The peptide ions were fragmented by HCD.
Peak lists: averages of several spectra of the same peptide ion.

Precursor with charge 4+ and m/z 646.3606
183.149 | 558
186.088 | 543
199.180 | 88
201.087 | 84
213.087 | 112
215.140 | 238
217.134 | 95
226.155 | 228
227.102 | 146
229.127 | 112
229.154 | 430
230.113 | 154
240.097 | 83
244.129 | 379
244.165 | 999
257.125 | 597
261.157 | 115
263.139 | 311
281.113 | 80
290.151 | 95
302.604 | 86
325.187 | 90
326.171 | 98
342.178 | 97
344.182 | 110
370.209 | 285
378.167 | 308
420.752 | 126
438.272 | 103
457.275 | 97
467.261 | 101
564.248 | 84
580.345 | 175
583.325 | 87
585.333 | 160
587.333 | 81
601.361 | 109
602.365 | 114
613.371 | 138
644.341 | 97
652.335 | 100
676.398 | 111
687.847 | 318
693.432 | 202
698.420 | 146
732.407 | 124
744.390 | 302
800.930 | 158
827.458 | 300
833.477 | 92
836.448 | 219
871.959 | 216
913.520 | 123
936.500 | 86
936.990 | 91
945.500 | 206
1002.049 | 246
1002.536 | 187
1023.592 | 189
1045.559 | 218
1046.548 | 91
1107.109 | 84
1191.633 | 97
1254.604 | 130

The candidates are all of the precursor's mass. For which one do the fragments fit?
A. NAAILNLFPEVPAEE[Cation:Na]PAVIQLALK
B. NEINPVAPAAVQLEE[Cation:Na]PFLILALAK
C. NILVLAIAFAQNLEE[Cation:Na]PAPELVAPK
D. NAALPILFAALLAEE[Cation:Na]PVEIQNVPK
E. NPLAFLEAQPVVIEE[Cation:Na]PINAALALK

NAALPILFAALLAEE[Cation:Na]PVEIQNVPK, labeled D. Matching the b and y ions to the spectrum gives 5 for A, 0 for B, 1 for C, 21 for D and 1 for E.

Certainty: near certain, 99%
Peak assignments:
186.088,b2
201.087,internal-AE
226.155,y2-18
229.127,a3
240.097,b3-17
244.165,y2
257.125,b3
261.157,internal-LF
290.151,internal-FAA
326.171,internal-PVE
342.178,internal-QNV
370.209,b4
457.275,y4
467.261,b5
580.345,b6
585.333,y5
613.371,internal-PILFAA
652.335,y11^2
676.398,b7-17
687.847,y12^2
693.432,b7
698.420,y6
744.390,y13^2
800.930,y14^2
827.458,y7
836.448,y15^2
871.959,y16^2
936.500,y17-18^2
936.990,y17-17^2
945.500,y17^2
1002.049,y18^2
1002.536,y18^2+i
1023.592,y9
1107.109,y20^2